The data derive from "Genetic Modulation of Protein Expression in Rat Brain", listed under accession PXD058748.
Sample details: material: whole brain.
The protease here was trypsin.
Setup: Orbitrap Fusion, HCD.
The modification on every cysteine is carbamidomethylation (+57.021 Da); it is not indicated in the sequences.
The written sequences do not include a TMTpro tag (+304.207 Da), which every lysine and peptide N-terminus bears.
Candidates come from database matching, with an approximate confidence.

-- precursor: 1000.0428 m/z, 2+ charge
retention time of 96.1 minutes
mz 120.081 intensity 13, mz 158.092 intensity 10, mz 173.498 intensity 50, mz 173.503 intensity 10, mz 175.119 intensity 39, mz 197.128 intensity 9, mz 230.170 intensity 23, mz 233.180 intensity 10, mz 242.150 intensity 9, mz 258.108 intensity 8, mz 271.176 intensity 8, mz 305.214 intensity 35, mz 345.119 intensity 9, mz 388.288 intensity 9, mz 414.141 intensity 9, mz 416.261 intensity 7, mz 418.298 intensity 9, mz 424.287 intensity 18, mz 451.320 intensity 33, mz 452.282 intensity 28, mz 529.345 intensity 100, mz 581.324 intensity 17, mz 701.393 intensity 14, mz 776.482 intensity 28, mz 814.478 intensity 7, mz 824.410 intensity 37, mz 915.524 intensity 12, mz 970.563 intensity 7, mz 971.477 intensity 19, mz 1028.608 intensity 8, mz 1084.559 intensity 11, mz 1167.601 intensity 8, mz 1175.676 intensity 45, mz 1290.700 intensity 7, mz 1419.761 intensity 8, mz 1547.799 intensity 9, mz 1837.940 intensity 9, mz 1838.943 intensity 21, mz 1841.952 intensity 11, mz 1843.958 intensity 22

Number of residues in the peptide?
Length: 14 residues.

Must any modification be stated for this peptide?
No modifications to list.

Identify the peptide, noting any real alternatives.
FEQDFLTIGDLQLR 99%

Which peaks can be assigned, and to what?
175.12 y1, 416.26 y3, 529.35 y4, 701.39 y6, 814.48 y7, 915.52 y8, 1028.61 y9, 1175.68 y10, 1290.70 y11, 1547.80 y13, 452.28 b1, 581.32 b2, 824.41 b4, 971.48 b5, 1084.56 b6, 158.09 y1-NH3, 271.18 y2-NH3, 1167.60 b7-H2O, 424.29 a1, 242.15 internal LQ, 258.11 internal EQ, 120.08 imm. F, 305.21 tag ion

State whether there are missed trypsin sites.
No.